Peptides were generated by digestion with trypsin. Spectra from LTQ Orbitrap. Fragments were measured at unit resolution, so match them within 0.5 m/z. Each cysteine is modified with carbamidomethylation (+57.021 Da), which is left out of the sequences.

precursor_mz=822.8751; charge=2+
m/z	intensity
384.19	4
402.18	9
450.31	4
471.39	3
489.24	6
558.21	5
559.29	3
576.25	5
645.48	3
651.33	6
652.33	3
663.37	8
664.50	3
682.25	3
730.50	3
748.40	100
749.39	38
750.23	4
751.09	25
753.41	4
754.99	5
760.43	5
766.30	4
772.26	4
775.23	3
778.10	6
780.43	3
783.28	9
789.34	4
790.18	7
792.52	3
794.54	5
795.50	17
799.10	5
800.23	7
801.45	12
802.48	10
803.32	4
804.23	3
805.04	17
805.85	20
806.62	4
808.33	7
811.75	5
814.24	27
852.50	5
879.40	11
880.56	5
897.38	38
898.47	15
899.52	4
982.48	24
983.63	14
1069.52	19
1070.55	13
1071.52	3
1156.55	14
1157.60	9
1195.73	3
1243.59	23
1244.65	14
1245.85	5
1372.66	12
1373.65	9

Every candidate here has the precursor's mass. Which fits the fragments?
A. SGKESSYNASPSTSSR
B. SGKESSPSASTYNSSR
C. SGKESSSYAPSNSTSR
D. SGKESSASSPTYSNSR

C
Count the b and y ions that match: 11 for A, 10 for B, 15 for C and 8 for D.

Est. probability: 99%
Explained peaks: y4 = 450.31; y6 = 651.33; y7 = 748.40; y9 = 982.48; y10 = 1069.52; y11 = 1156.55; y12 = 1243.59; y13 = 1372.66; y14++ = 751.09; b4 = 402.18; b5 = 489.24; b6 = 576.25; b7 = 663.37; b9 = 897.38; y8-H2O = 801.45; b4-H2O = 384.19; b5-H2O = 471.39; b6-H2O = 558.21; b8-H2O = 808.33; b9-H2O = 879.40; parent-H2O++ = 814.24; y6 isotope = 652.33; b7 isotope = 664.50; y7 isotope = 749.39; b9-H2O isotope = 880.56; b9 isotope = 898.47; y9 isotope = 983.63; y10 isotope = 1070.55; y11 isotope = 1157.60; y12 isotope = 1244.65; y13 isotope = 1373.65